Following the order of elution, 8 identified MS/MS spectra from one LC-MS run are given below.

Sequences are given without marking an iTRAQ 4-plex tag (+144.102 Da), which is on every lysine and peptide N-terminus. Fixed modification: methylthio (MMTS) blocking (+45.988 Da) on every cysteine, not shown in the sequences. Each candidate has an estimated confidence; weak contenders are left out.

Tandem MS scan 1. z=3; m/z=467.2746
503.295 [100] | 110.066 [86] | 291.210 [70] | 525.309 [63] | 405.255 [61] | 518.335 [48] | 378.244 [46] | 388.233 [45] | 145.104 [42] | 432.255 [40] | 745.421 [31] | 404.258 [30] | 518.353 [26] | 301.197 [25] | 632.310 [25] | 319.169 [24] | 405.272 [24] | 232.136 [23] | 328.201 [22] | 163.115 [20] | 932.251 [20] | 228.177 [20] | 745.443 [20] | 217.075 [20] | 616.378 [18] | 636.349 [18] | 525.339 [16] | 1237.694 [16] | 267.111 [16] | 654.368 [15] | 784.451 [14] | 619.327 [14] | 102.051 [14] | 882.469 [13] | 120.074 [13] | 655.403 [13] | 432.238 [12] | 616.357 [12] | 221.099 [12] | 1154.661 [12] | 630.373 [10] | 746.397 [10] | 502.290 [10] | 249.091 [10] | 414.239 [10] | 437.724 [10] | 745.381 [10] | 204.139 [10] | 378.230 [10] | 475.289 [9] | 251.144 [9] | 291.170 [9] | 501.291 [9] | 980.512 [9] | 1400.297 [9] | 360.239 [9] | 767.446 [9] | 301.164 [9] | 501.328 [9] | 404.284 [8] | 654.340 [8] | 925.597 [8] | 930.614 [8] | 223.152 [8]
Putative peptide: SSLAIEHLNK (confidence 99%)
Neutral mass: 1398.802 Da
Labelled peaks:
y1 291.210
y2 405.255
y3 518.335
y4 655.403
y4^2 328.201
y5 784.451
b1 232.136
b2 319.169
b3 432.255
b4 503.295
b5 616.378
b6 745.421
b7 882.469
y2-17 388.233
b2-18 301.164
b3-18 414.239
a3 404.258

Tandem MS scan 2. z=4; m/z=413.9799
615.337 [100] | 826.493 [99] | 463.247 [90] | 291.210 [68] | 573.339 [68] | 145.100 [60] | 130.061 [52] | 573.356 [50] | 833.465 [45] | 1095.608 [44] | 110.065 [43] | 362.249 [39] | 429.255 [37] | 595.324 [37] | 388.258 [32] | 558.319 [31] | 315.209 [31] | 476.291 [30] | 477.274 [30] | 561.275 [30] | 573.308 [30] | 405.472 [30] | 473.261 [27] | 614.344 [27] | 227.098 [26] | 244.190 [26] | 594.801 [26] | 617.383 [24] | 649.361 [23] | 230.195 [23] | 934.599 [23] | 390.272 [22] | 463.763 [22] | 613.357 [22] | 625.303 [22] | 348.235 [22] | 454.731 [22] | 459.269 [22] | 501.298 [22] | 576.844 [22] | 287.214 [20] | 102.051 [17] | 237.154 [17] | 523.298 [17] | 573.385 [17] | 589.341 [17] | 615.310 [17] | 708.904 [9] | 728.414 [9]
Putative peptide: VAWGGINTHPQGK (confidence 99%)
Neutral mass: 1651.890 Da
Labelled peaks:
y1 291.210
y2 348.235
y3 476.291
y4 573.356
y7^2 463.247
y9 1095.608
b2 315.209
b3 501.298
b4 558.319
b5 615.337
b6 728.414
y3-17 459.269
y7-17^2 454.731

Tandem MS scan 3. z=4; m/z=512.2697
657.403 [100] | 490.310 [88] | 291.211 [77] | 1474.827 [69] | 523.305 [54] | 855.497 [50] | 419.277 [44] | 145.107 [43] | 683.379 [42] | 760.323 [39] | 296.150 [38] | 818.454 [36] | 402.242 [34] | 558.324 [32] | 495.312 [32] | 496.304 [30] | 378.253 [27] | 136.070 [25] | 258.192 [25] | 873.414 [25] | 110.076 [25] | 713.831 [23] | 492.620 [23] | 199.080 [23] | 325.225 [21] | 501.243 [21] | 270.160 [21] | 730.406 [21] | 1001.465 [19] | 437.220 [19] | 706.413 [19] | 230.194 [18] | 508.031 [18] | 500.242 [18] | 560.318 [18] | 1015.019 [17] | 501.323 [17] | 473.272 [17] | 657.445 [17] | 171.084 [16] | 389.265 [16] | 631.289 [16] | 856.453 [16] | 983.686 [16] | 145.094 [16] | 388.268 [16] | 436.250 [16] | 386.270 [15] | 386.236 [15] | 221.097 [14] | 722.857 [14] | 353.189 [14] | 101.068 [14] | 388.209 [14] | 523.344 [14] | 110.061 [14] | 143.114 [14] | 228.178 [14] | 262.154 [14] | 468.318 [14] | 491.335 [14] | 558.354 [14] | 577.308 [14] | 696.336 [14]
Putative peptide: AHM(+15.99)MEIQINGGTIAQK (confidence 95%)
Neutral mass: 2045.050 Da
Labelled peaks:
y1 291.211
y2 419.277
y3 490.310
y9^2 523.305
b3 500.242
b4 631.289
b5 760.323
b6 873.414
b7 1001.465
b7^2 501.243
y2-17 402.242
b12-17^2 713.831

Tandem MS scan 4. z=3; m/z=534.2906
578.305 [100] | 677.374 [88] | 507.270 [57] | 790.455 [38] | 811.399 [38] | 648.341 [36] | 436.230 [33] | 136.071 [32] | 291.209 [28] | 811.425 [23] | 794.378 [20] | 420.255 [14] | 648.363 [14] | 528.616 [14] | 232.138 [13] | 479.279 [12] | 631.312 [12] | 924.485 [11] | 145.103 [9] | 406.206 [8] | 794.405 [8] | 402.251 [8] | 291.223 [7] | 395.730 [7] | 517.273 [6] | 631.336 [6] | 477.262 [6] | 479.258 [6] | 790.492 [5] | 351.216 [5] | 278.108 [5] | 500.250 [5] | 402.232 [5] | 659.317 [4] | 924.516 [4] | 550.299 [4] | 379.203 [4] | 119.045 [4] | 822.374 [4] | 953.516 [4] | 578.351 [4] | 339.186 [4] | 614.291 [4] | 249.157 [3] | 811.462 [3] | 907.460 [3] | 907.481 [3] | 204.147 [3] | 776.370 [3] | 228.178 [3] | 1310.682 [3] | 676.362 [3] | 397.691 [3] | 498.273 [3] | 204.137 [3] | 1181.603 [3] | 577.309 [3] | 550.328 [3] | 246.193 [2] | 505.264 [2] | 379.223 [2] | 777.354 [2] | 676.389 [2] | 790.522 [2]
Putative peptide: SFGAAVIYNNEK (confidence 99%)
Neutral mass: 1599.850 Da
Labelled peaks:
y2 420.255
y4 648.341
y5 811.399
y5^2 406.206
y6 924.485
b1 232.138
b2 379.203
b3 436.230
b4 507.270
b5 578.305
b6 677.374
b7 790.455
b8 953.516
b10 1181.603
y2-18 402.251
y3-17 517.273
y4-17 631.312
y5-17 794.378
y5-17^2 397.691
y6-17 907.460
y11-18^2 676.362
a1 204.147
a2 351.216
precursor-17^3 528.616

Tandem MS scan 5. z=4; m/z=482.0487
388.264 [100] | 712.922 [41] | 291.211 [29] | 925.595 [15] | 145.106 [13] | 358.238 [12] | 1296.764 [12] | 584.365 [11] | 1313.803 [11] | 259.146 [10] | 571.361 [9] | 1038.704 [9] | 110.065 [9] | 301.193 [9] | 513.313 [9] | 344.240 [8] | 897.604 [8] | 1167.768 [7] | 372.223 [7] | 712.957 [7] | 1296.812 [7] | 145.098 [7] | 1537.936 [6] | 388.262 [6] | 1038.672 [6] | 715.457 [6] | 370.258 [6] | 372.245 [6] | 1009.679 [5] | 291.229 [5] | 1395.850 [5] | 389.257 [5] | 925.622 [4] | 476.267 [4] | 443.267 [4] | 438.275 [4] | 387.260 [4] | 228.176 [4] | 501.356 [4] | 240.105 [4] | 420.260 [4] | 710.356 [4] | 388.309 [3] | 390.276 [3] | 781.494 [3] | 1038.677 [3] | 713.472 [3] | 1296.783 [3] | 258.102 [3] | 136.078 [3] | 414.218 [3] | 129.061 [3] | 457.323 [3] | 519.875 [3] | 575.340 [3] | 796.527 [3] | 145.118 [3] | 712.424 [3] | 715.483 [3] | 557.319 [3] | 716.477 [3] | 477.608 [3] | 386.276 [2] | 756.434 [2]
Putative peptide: NIAKPIIEEQIPK (confidence 99%)
Neutral mass: 1924.166 Da
Labelled peaks:
y1 291.211
y2 388.264
y3 501.356
b3 443.267
b4 715.483
b4^2 358.238
b6 925.595
b7 1038.704
b8^2 584.365
b9 1296.783
b10^2 712.922
b11 1537.936
y2-18 370.258
a2 344.240
int(IAK) 457.323

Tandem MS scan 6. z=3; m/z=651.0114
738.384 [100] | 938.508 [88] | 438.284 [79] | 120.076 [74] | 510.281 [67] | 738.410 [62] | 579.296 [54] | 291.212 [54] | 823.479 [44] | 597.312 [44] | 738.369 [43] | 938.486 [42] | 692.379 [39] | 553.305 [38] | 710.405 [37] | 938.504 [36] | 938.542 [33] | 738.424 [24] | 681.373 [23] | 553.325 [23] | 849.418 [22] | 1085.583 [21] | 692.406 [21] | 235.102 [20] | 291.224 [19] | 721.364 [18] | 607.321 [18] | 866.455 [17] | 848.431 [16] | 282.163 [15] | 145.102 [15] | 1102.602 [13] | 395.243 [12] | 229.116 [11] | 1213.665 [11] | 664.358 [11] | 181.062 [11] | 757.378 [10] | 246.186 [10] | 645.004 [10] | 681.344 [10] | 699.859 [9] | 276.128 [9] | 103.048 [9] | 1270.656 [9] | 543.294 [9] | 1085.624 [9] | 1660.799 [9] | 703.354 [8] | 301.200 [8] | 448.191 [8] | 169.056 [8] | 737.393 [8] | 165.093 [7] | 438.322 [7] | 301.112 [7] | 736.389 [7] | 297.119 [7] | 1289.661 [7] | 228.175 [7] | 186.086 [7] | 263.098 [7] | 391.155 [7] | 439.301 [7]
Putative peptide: HLDSILDFQGQDFK (confidence 99%)
Neutral mass: 1950.012 Da
Labelled peaks:
y1 291.212
y2 438.284
y3 553.305
y4 681.373
y5 738.384
y6 866.455
y11^2 721.364
b1 282.163
b3 510.281
b4 597.312
b5 710.405
b6 823.479
b7 938.508
b8 1085.583
b8^2 543.294
b9^2 607.321
b10 1270.656
b11^2 699.859
b12^2 757.378
b13 1660.799
y6-18 848.431
y6-17 849.418
b4-18 579.296
b5-18 692.379
precursor-18^3 645.004
int(QG) 186.086
int(LD) 229.116
int(GQD) 301.112

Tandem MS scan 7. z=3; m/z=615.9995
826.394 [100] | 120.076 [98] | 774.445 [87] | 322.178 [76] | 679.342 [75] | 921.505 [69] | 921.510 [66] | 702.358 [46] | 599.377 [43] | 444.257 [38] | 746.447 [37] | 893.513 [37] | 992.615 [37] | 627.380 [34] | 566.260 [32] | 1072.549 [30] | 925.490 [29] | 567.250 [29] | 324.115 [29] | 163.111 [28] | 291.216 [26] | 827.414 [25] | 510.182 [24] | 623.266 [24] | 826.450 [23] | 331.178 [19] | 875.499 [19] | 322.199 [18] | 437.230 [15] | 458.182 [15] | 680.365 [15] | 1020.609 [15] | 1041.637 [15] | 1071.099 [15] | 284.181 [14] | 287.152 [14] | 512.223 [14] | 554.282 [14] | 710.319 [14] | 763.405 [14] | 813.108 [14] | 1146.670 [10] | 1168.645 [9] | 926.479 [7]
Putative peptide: RAPSAFFVFLEDFR (confidence 90%)
Neutral mass: 1844.977 Da
Labelled peaks:
y4 566.260
y5 679.342
y6 826.394
y7 925.490
y8 1072.549
b5 627.380
b6 774.445
b7 921.505
a5 599.377
a6 746.447
a7 893.513

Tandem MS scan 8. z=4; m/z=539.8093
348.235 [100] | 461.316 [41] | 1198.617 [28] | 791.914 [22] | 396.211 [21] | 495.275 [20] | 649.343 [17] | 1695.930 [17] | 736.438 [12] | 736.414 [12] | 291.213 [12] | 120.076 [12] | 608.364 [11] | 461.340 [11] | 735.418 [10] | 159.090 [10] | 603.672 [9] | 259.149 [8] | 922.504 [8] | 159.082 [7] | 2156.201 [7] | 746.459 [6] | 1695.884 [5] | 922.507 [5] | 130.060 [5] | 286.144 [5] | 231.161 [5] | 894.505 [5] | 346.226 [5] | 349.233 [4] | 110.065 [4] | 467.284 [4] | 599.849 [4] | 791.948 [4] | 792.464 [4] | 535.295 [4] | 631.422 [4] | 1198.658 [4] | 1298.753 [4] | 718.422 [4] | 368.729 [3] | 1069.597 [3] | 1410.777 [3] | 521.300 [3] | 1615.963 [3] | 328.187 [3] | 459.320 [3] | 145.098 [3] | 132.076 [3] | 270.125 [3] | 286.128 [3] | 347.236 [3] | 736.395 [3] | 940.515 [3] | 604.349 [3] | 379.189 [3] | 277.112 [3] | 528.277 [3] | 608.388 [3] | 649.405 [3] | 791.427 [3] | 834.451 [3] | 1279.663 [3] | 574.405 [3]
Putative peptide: NHVIQWFEVLDGLLGK (confidence 99%)
Neutral mass: 2155.208 Da
Labelled peaks:
y1 291.213
y2 348.235
y3 461.316
y3^2 231.161
y4 574.405
y5 631.422
y6 746.459
b1 259.149
b2 396.211
b3 495.275
b4 608.364
b5 736.414
b6 922.504
b7^2 535.295
b8 1198.617
b9^2 649.343
b10 1410.777
b12^2 791.914
b13 1695.884
y15-18^2 940.515
b2-17 379.189
b5-18 718.422
b9-18 1279.663
a3 467.284
a6 894.505
precursor 2156.201
int(VLD) 328.187
immonium W 159.090

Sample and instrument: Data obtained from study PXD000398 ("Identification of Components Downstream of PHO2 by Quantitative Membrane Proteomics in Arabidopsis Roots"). The sample under study is from Arabidopsis thaliana. The study searched for proteins downstream of the ubiquitin-conjugating enzyme PHO2 in Arabidopsis roots. It used iTRAQ-labelled quantitative membrane proteomics, comparing wild type and the pho2 mutant under two phosphate growth conditions, with SCX-fractionated replicate sets. The sample: material: root; fraction: SCX fraction 48. Proteins were digested with trypsin. Instrument = TripleTOF 5600.